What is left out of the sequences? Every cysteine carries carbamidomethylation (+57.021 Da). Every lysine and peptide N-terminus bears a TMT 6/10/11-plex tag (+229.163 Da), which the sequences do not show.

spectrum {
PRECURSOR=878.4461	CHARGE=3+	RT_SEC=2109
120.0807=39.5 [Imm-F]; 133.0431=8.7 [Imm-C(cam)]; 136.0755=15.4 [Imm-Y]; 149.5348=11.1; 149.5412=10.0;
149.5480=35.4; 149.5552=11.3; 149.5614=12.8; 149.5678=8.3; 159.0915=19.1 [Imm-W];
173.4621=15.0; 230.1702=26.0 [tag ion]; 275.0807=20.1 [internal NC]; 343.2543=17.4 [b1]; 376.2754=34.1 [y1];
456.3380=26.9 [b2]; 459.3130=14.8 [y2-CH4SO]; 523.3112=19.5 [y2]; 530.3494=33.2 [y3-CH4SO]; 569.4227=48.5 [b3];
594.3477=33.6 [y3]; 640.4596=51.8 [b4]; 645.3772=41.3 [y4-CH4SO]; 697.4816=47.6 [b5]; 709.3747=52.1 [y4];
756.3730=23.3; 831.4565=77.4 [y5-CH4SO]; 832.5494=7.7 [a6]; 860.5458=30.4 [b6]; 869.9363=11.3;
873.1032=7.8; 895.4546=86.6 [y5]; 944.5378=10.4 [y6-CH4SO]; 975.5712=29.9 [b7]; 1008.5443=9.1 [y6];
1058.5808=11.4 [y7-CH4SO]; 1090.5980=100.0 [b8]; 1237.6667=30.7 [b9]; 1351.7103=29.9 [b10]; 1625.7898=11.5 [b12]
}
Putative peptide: LLLAGYDDFNCNIWDAM(+15.99)K
Assignment confidence: almost certain, 99%
PTMs: oxidation on M17 | Chemical formula: C113[13C]8H183N25[15N]2O34S2 | Calculated monoisotopic mass: 2632.3071 Da | Mass error: +3.5 ppm | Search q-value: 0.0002 | Protein match: Guanine nucleotide-binding protein G(I)/G(S)/G(T) subunit beta-2 (GNB2, P62879) | Order not shown by the fragments: C11-N12

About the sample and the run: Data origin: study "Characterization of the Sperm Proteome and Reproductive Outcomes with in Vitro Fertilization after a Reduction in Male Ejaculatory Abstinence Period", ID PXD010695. Sample origin: Homo sapiens. Sample details: material: sperm from semen; clinical group: normal. The proteins were cleaved with trypsin. Data were collected with HCD fragmentation on Orbitrap Fusion.